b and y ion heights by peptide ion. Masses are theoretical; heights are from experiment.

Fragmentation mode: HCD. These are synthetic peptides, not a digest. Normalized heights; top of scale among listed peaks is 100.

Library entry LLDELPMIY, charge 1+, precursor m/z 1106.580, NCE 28
227.175 4 b2+
295.165 17 y2+
426.206 4 y3+
471.245 48 b4+
523.258 100 y4+
584.329 21 b5+
636.343 7 y5+
681.382 7 b6+
812.422 25 b7+
925.506 13 b8+

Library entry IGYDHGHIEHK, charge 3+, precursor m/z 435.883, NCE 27
147.113 4 y1+
171.113 5 b2+
284.172 9 y2+
413.214 3 y3+
429.222 18 y7++
486.736 8 y8++
526.298 3 y4+
568.268 14 y9++
596.778 100 y10++
663.357 2 y5+
720.379 7 y6+
780.342 4 b7+
857.438 1 y7+
972.465 1 y8+

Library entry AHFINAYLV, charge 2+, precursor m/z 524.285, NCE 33
118.086 18 y1+
209.103 12 b2+
231.170 23 y2+
292.153 3 b5++
327.672 2 b6++
356.172 24 b3+
469.256 9 b4+
583.299 19 b5+
654.336 100 b6+
817.399 39 b7+
930.483 4 b8+

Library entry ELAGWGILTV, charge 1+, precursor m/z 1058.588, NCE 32
219.134 20 y2+
243.134 24 b2+
314.171 11 b3+
332.218 5 y3+
371.193 21 b4+
557.272 20 b5+
614.293 100 b6+
727.377 43 b7+
840.461 9 b8+
941.509 2 b9+

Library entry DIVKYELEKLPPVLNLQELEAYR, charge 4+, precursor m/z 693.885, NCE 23
175.119 16 y1+
229.118 16 b2+
338.182 11 y2+
409.219 26 y3+
454.727 16 y7++
511.269 16 y8++
538.262 42 y4+
546.655 11 b14+++
568.291 5 y9++
584.670 21 b15+++
616.350 16 b10++
622.364 26 b16+++
624.833 11 y10++
651.346 58 y5+
664.877 5 b11++
665.050 5 b17+++
675.717 47 y17+++
708.065 32 b18+++
713.403 5 b12++
762.937 100 b13++
780.389 74 y6+
819.479 58 b14++
876.501 100 b15++
908.447 58 y7+
933.043 32 b16++
990.514 5 b8+
997.072 11 b17++
1021.531 5 y8+
1061.593 11 b18++

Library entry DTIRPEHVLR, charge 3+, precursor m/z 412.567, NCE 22
175.119 16 y1+
217.082 16 b2+
243.637 2 b4++
262.669 12 y4++
288.203 18 y2+
375.716 7 y6++
387.271 33 y3+
425.214 12 b7++
453.767 23 y7++
474.749 5 b8++
486.267 5 b4+
510.309 100 y8++
524.330 7 y4+
560.833 10 y9++
712.362 17 b6+
750.426 3 y6+
849.421 6 b7+

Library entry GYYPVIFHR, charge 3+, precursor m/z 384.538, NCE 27
175.119 16 y1+
221.092 14 b2+
230.127 1 y3++
286.669 4 y4++
312.178 10 y2+
336.203 6 y5++
384.155 1 b3+
384.729 100 y6++
459.246 44 y3+
466.261 16 y7++
572.330 91 y4+
671.399 43 y5+
768.452 11 y6+

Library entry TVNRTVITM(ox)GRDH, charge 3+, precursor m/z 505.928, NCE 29
156.077 32 y1+
201.123 24 b2+
242.617 2 y4++
271.104 2 y2+
286.661 14 b5++
316.134 12 y5++
336.195 16 b6++
366.658 45 y6++
392.737 4 b7++
423.200 18 y7++
443.261 14 b8++
471.267 9 b4+
484.226 37 y4+
572.315 25 b5+
601.309 4 y10++
623.340 2 b11++
631.262 32 y5+
658.330 100 y11++
671.383 95 b6+
680.854 17 b12++
707.865 17 y12++
732.309 65 y6+
784.468 36 b7+
845.393 13 y7+
885.515 5 b8+